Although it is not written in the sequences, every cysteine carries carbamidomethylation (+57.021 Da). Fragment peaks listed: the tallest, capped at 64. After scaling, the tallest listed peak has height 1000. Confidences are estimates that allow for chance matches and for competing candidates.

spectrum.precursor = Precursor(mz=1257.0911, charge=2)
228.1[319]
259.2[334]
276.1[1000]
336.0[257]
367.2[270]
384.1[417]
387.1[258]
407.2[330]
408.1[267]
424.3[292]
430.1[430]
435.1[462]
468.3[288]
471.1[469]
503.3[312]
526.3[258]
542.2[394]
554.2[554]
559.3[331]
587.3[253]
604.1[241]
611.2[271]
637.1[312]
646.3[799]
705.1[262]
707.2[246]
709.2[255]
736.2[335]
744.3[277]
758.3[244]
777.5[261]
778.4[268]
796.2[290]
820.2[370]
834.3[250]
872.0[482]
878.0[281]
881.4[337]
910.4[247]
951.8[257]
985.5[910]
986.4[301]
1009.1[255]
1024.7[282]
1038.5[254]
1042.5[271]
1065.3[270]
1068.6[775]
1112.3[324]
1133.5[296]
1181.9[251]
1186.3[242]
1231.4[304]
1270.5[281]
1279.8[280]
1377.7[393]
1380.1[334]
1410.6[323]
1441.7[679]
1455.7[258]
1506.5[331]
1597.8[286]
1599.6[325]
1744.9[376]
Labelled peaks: y(2) +TR at 276.1; y(5) +GLL at 559.3; y(6) +S at 646.3; y(9) +PIE at 985.5; b(3) +VAG at 228.1; b(7) at 705.1; y(7)-NH3 at 758.3; y(13)-H2O^2 at 744.3; b(8)-H2O at 834.3; a(9) at 881.4; y(9) 13C at 986.4
Ranked matches:
1. VAGMM(+15.99)QAFGVEEDM(+15.99)PIESGLLTR, low, 60%
2. VAGM(+15.99)MQAFGVEEDM(+15.99)PIESGLLTR, very low, 20%
3. VAGM(+15.99)M(+15.99)QAFGVEEDMPIESGLLTR, very low, 10%
These differ only in where the modification sits.
Source protein: Protein translocase subunit SecA (secA, Q10VW7)
Protein positions: 695-717
Taxon: Trichodesmium erythraeum

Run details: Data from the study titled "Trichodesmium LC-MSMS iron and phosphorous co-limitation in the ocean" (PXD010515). The biological material was derived from Trichodesmium erythraeum IMS101. Recorded for this sample: strain: IMS101. Digestion was done with trypsin. The data come from Orbitrap Fusion. Low-resolution MS/MS; allow 0.5 m/z on fragment masses.